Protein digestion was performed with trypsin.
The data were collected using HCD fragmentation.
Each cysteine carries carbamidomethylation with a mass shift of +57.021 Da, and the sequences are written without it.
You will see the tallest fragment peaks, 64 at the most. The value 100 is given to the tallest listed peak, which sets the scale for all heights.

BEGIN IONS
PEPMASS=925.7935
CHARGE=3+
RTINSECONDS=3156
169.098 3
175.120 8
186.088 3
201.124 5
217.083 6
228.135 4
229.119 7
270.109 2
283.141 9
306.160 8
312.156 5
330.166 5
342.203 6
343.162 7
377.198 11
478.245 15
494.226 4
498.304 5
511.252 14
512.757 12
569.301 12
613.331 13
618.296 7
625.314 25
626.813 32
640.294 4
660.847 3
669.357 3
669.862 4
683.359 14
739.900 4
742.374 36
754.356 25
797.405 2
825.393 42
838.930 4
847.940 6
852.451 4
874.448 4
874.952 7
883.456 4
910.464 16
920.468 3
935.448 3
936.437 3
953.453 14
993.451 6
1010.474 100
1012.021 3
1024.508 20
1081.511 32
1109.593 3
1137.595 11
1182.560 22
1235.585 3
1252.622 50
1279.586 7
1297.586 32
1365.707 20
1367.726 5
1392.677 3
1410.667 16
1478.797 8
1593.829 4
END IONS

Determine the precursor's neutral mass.
2774.359 Da. Working: subtract the proton mass 1.00728 from the m/z, then multiply by 3.

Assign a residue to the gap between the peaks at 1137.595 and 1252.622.
Gap: 115.027 | Match: aspartate (D) | Residue mass: 115.027

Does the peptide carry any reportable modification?
No, nothing to report.

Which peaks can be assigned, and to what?
175.12 (y1 +R), 306.16 (y2 +M), 377.20 (y3 +A), 478.25 (y4 +T), 625.31 (y5 +F), 754.36 (y6 +E), 825.39 (y7 +A), 953.45 (y8 +Q), 1010.47 (y9 +G), 1081.51 (y10 +A), 1182.56 (y11 +T), 1297.59 (y12 +D), 1410.67 (y13 +L), 498.30 (b4), 613.33 (b5 +D), 742.37 (b6 +E), 910.46 (b8 +PA), 1024.51 (b9 +N), 512.76 (b9^2), 1137.60 (b10 +L), 569.30 (b10^2), 1252.62 (b11 +D), 626.81 (b11^2), 1365.71 (b12 +I), 683.36 (b12^2), 1478.80 (b13 +L), 739.90 (b13^2), 1593.83 (b14 +D), 797.41 (b14^2), 847.94 (b15^2 +T), 883.46 (b16^2 +A), 935.45 (y8-H2O), 993.45 (y9-NH3), 1279.59 (y12-H2O), 640.29 (y12-H2O^2), 618.30 (b11-NH3^2), 838.93 (b15-H2O^2), 874.45 (b16-H2O^2), 1109.59 (a10), 169.10 (internal PA), 186.09 (internal AN), 201.12 (internal ID-CO), 217.08 (internal DT), 228.14 (internal NL), 229.12 (internal ID), 283.14 (internal PAN), 312.16 (internal LDT-H2O), 330.17 (internal LDT), 342.20 (internal LDI), 343.16 (internal NLD), 511.25 (internal PANLD), 874.95 (b16-H2O^2+i)

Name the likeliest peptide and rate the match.
IRIDDEPANLDILDTAGQAEFTAMR [99%]

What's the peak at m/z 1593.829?
It is b14 at m/z 1593.829: the first 14 residues (IRIDDEPANLDILD), charge 1+.

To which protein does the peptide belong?
GTP-binding protein Rit1 (RIT1, Q92963), residues 62 to 86.